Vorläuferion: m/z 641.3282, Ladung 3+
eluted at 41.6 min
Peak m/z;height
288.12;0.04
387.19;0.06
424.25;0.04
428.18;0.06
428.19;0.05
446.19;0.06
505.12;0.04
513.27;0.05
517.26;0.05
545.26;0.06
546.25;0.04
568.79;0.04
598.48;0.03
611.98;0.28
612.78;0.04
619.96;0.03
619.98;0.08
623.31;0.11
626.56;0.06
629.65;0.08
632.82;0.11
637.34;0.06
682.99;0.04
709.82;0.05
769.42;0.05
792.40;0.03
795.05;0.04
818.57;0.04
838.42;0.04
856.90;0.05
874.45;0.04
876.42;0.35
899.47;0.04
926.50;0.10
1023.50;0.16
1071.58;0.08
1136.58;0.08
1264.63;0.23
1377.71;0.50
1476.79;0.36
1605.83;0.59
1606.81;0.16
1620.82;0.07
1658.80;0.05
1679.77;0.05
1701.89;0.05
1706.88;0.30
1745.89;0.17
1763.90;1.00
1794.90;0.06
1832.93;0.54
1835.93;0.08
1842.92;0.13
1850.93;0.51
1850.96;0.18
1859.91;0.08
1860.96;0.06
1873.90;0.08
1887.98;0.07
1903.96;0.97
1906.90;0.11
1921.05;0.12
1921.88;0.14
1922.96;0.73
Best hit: ASGTEVIQLFPEKGNM[Oxidation]GK (very high)
Mods: oxidation on M16
Intensity explained: 53%
Bond coverage: 10 of 17
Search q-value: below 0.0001
Protein match: Apoptosis-inducing factor 1, mitochondrial (AIFM1, A0AAA9SP56)
Taxon: Bos taurus
Fragment assignments: 1763.90 = y16, 1605.83 = y14, 1832.93 = y17-H2O, 1850.93 = y17, 1377.71 = y12, 1476.79 = y13, 876.42 = y8, 1706.88 = y15, 1264.63 = y11, 1745.89 = y16-H2O, 1023.50 = y9, 632.82 = y11^2+, 1136.58 = y10, 446.19 = b5, 428.18 = b5-H2O, 387.19 = internal-GTEV, 545.26 = b6, 517.26 = a6, 568.79 = y10^2+, 899.47 = b9, 288.12 = internal-GTE

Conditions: Source species: Bos taurus. The study examines the gut microbiome of a herd of rewilded cattle foraging on forest plants, grasses and seaweeds, using metagenomics, metaproteomics and plant DNA sequencing. Faecal samples from one collection period were analysed by metaproteomics to see which forages are digested and how microbial functions look. Experimental condition: material: feces; setting: rewilded free-ranging herd, forest and coastal foraging; extract: microbial cell protein, in-gel tryptic digest. Proteins were cut into peptides with trypsin. Spectra were acquired on timsTOF Pro.